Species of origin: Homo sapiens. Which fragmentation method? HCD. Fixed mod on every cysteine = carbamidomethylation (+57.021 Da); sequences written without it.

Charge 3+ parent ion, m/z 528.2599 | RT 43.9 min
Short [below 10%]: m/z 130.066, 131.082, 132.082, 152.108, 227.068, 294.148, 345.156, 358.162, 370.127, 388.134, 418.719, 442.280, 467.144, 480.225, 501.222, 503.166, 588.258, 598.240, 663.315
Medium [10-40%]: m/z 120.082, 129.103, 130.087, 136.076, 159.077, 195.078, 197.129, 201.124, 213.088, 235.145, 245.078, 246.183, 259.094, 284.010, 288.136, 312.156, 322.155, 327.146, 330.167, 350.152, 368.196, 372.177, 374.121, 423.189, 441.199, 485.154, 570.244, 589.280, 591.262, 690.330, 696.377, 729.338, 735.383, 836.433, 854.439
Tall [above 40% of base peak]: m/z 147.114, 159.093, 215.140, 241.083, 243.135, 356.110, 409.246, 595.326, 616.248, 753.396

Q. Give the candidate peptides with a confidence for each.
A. LEEEDITGTWYVK
P(correct): 0.99

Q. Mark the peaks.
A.
y1-H2O 129.103
y1-NH3 130.087
int TG-CO 131.082
immonium Y 136.076
y1 147.114
int TG 159.077
immonium W 159.093
a2 215.140
int ED-H2O 227.068
int EE-H2O 241.083
b2 243.135
int ED 245.078
y2 246.183
int EE 259.094
int TW 288.136
int DIT-H2O 312.156
int WY-CO 322.155
int GTW-H2O 327.146
int DIT 330.167
int GTW 345.156
int WY 350.152
int EED-H2O 356.110
int EDI 358.162
y6-H2O 2+ 368.196
int EEE-H2O 370.127
b3 372.177
int EED 374.121
int EEE 388.134
y3 409.246
y7-H2O 2+ 418.719
b4 501.222
int EEED 503.166
a5 588.258
y4 595.326
b5-H2O 598.240
b5 616.248
y5 696.377
b6 729.338
y6-H2O 735.383
y6 753.396
y7-H2O 836.433
y7 854.439

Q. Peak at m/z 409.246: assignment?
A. The annotation at m/z 409.246 is y3, which stands for the last 3 residues (YVK), charge 1+.

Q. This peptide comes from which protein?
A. Odorant-binding protein 2a (OBP2A, Q9NY56), residues 20 to 32; number of other genes with the same peptide: 1.

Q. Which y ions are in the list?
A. y1, y2, y3, y4, y5, y6 and y7.

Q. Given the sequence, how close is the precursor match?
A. The theoretical m/z is 528.2594, which gives an error of +1.0 ppm.